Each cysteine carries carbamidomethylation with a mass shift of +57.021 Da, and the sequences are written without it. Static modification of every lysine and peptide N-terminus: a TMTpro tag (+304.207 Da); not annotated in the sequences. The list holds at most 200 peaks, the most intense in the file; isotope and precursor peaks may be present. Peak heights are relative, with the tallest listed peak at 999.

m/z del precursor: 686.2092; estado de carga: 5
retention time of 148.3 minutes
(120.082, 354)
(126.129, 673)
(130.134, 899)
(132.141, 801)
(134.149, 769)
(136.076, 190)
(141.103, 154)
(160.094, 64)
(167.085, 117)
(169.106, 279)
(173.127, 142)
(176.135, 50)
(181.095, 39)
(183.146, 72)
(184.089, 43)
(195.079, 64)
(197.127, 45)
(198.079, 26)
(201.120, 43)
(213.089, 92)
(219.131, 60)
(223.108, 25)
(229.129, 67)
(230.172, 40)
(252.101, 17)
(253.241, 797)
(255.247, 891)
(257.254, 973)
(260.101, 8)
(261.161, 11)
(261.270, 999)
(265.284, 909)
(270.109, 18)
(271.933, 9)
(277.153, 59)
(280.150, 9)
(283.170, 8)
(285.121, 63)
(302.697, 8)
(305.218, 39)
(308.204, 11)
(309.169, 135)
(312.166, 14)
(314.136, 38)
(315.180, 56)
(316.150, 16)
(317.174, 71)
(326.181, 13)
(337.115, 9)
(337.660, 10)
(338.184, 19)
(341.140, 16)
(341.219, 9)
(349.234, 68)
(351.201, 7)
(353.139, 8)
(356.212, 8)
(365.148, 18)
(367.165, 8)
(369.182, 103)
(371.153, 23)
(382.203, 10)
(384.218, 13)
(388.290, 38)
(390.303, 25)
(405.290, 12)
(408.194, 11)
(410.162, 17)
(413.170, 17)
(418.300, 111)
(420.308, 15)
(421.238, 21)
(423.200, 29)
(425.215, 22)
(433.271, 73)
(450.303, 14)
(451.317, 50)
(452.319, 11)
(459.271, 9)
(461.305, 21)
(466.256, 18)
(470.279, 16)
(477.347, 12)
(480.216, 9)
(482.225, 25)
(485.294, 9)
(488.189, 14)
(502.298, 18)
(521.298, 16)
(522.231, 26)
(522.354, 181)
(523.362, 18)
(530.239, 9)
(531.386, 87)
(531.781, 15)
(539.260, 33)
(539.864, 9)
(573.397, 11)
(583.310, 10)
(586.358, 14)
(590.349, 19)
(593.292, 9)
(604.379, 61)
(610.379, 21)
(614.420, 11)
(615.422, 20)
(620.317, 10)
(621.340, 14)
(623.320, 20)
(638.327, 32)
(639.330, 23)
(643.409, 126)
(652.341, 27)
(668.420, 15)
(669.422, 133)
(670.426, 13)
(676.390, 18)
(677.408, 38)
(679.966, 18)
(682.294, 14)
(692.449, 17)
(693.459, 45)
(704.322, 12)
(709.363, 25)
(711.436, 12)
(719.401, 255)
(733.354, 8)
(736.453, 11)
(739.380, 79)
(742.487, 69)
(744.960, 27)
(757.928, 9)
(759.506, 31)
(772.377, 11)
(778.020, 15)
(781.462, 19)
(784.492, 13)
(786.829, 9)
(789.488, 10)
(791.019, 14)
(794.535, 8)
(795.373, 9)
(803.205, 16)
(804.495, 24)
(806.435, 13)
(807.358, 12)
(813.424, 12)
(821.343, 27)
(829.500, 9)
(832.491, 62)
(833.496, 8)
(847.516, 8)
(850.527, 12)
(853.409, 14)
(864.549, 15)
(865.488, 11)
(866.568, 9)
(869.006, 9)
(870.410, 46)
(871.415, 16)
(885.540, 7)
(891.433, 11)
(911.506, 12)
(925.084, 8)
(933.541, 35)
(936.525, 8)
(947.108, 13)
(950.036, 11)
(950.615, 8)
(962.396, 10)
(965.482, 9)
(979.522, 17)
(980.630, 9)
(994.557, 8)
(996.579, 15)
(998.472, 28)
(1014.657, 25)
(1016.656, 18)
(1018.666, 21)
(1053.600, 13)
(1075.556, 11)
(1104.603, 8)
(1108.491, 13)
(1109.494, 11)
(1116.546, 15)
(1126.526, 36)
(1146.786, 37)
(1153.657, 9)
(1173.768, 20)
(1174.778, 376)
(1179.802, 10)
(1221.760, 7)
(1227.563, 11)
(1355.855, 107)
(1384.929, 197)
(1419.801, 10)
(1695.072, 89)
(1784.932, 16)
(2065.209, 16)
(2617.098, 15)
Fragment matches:
mz,ion
451.317,y1 +K
522.354,y2 +A
669.422,y3 +F
1419.801,y11
433.271,b2 +GA
643.409,b4 +PL
1174.778,b6 +VK
791.019,b10^2
1695.072,b11 +N
1146.786,a6
120.082,imm. F
126.129,reporter ion
130.134,reporter ion
132.141,reporter ion
134.149,reporter ion
452.319,y1 13C
523.362,y2 13C
670.426,y3 13C
Candidates: {"GAPLVKPLPVNPTDPAVTGPDIFAK": "high"}
Chemical formula: C141[13C]21H263N31[15N]6O42; Precursor error: -0.3 ppm; Neutral mass: 3426.010 Da
Likely also present: IWDLTQQMSLNSYR/3 at m/z 687.02, with y3 425.215, b2 604.379, y5 652.341, b3 719.401, y7 870.410, y8 998.472, y9 1126.526

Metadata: The analysed material came from Cricetulus griseus. Sample details: run type: fraction series; strain: CHO-K1 GS; material: cells; extract: tryptic peptides, high pH reversed-phase fraction; fraction: fraction 4. Proteins were digested with trypsin. The mass spectrometer was timsTOF Pro.